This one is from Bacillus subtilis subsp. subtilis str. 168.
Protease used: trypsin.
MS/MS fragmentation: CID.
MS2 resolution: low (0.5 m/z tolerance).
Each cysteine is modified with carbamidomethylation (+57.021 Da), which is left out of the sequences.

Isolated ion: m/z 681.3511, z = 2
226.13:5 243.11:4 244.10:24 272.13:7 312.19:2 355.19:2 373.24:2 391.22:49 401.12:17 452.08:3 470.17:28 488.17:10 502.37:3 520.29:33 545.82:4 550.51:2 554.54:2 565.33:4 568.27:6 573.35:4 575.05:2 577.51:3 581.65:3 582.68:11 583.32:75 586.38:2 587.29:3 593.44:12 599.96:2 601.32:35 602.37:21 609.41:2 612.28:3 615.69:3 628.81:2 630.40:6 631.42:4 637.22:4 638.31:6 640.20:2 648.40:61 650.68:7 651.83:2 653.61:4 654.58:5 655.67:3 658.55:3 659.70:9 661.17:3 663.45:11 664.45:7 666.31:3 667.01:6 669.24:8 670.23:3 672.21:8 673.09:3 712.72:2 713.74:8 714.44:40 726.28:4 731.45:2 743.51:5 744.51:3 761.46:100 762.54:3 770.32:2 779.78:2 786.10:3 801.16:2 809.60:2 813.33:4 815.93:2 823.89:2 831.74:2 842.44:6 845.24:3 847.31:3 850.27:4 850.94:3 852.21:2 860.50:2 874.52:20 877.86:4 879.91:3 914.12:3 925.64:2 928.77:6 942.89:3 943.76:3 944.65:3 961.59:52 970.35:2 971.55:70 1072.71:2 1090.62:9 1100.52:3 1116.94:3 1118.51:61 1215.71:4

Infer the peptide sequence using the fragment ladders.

A precursor at m/z 681.3511 with charge 2+ means a neutral mass of 1360.688 Da.

The y ions, taken from the C-terminus, build up from water plus a proton (19.018):
y 391.22: +372.20 = maybe W + W
y 520.29: +129.07 = E
y 648.40: +128.11 = K/Q
y 761.46: +113.06 = L/I
y 874.52: +113.06 = L/I
y 961.59: +87.07 = S
y 1090.62: +129.03 = E
Mass difference, last y ion to MH+: 271.07 = a mass that would fit D + R

b series, read from the N-terminus, starting from a proton (1.007):
b2 272.13: +271.12 = a mass that would fit D + R
b3 401.12: +128.99 = E
b4 488.17: +87.05 = S
b5 601.32: +113.15 = L/I
b6 714.44: +113.12 = L/I
b7 842.44: +128.00 = K/Q
b8 971.55: +129.11 = E
b9 1118.51: +146.96 = F
b10 1215.71: +97.20 = P
(MH+ - H2O) less the final b ion: 127.97 = K/Q

Reading, N- to C-terminus: <271.12>ESLL(K/Q)EFP(K/Q) (unresolved stretches are given as masses). L is written for L/I.

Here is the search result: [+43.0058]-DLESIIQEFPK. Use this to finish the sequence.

The gap of 271.12 is [+43.0058]-DL, calculated 271.117.
The peptide's calculated mass is 1360.687 Da.

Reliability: 90%
Explained peaks: 244.10 y2 or a2 | 272.13 b2 | 391.22 y3 | 401.12 b3 | 470.17 b4-H2O | 488.17 b4 | 520.29 y4 | 573.35 a5 | 583.32 b5-H2O | 593.44 y10-H2O++ | 601.32 b5 | 630.40 y5-H2O | 648.40 y5 | 672.21 precursor-H2O++ | 714.44 b6 | 743.51 y6-H2O | 761.46 y6 | 762.54 y6 13C | 842.44 b7 | 874.52 y7 | 961.59 y8 | 971.55 b8 | 1090.62 y9 | 1100.52 b9-H2O | 1118.51 b9 | 1215.71 b10